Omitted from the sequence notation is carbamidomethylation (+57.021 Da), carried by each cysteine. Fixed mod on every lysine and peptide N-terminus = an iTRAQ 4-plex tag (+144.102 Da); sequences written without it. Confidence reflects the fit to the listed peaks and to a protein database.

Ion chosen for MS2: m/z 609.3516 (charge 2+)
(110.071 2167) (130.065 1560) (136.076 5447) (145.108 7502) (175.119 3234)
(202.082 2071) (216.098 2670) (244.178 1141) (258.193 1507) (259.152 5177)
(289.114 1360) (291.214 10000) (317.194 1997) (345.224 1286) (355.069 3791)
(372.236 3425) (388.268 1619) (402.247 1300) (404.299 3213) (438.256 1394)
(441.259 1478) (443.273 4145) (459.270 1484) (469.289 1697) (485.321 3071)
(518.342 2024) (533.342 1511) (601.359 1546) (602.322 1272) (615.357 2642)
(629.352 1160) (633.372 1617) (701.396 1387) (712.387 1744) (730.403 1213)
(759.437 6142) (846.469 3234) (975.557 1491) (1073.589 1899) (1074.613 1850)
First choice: NISPEELK
Match confidence: very likely, 95%
Other contenders: none found
PTMs: only the fixed ones | Precursor error: -1.7 ppm | Explained intensity: 41% | Backbone bonds with an ion: 6 of 7 | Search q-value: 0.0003 | Order not fixed by the main ion series: P4-E5
Peak labels: y1+ at 291.21 | y2+ at 404.30 | y3+ at 533.34 | y5+ at 759.44 | y6+ at 846.47 | b1+ at 259.15 | b2+ at 372.24 | b3+ at 459.27 | b3-H2O+ at 441.26 | tag ion at 145.11

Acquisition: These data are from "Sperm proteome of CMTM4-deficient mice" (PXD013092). Taxon: Mus musculus. Recorded for this sample: material: sperm; itraq mix: Cmtm4 knockout and wild type. The proteins were cleaved with trypsin. Spectrometer: Q Exactive.